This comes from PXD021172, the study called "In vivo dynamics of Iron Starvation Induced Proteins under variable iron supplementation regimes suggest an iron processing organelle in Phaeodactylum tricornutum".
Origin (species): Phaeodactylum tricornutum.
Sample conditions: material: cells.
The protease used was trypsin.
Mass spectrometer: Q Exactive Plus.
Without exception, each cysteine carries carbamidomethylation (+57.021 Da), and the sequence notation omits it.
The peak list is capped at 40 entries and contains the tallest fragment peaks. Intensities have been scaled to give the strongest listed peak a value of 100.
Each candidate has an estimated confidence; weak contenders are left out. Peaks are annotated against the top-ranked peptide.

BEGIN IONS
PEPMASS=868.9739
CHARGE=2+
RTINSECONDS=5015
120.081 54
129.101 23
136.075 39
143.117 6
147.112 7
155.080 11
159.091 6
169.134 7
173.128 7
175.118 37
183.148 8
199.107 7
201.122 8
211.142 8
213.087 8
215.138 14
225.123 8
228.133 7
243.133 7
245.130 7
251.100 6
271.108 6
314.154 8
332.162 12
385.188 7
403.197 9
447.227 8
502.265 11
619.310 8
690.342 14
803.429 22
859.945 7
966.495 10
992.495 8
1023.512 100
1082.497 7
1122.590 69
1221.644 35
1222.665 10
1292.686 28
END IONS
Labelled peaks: 1023.51 y10 | 1122.59 y11 | 136.08 imm(Y) | 175.12 y1 | 1221.64 y12 | 1292.69 y13 | 803.43 y8 | 690.34 y7 | 332.16 b3 | 966.50 y9 | 403.20 SMLA internal | 447.23 y4 | 201.12 b2 | 619.31 y6 | 314.15 b3-18 | 173.13 a2 | 245.13 ML internal
Best match: ISMLAVVGYIATATGNR [very strong, 99%]
Error: +2.4 ppm | Explained intensity: 63% | Protein match: Protein fucoxanthin chlorophyll a/c protein (PTTT1_LOCUS16897, A0A8J9S4P9) | Protein positions: 75-91 | Taxon: Phaeodactylum tricornutum | Order not shown by the fragments: I1-S2, T12-A13, T14-N16